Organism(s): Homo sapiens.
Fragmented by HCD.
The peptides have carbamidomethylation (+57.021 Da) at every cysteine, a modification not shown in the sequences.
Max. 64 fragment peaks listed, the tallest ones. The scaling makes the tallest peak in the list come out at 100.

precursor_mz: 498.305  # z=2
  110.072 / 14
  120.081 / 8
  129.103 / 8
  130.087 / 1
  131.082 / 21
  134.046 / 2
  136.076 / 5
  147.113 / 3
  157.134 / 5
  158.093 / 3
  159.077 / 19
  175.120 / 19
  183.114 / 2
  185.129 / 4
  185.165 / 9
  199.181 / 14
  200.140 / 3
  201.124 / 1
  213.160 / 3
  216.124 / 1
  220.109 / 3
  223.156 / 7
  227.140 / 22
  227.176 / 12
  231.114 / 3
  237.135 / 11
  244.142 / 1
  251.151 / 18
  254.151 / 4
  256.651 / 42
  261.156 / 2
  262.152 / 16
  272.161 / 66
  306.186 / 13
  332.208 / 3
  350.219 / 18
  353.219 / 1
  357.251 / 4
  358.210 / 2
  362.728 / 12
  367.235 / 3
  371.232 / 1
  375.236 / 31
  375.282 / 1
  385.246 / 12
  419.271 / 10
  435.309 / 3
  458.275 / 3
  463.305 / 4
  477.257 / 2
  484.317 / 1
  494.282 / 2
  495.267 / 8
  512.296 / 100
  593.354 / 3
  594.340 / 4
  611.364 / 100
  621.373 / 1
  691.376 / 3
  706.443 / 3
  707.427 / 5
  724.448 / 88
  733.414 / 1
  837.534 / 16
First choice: SAILVHLSR (near certain)
Modified residues: none | Formula: C44H78N14O12 | Matched intensity: 90% | Observed mass: 994.595 Da | Order not fixed by the main ion series: S1-A2
Labelled peaks:
110.07  H immonium
131.08  a2
157.13  internal AI-28
158.09  y1-17
159.08  b2
175.12  y1
183.11  internal LS-18
185.13  internal AI
185.17  internal LV-28
199.18  internal IL-28
201.12  internal LS
213.16  internal LV
223.16  internal HL-28
227.18  internal IL
237.14  internal VH
244.14  y2-18
251.15  internal HL
254.15  b3-18
256.65  y4^2+
262.15  y2
272.16  b3
306.19  y5^2+
350.22  internal LVH
357.25  a4
358.21  y3-17
362.73  y6^2+
367.24  b4-18
375.24  y3
385.25  b4
419.27  y7^2+
463.31  internal ILVH
484.32  b5
494.28  y4-18
495.27  y4-17
512.30  y4
593.35  y5-18
594.34  y5-17
611.36  y5
621.37  b6
706.44  y6-18
707.43  y6-17
724.45  y6
837.53  y7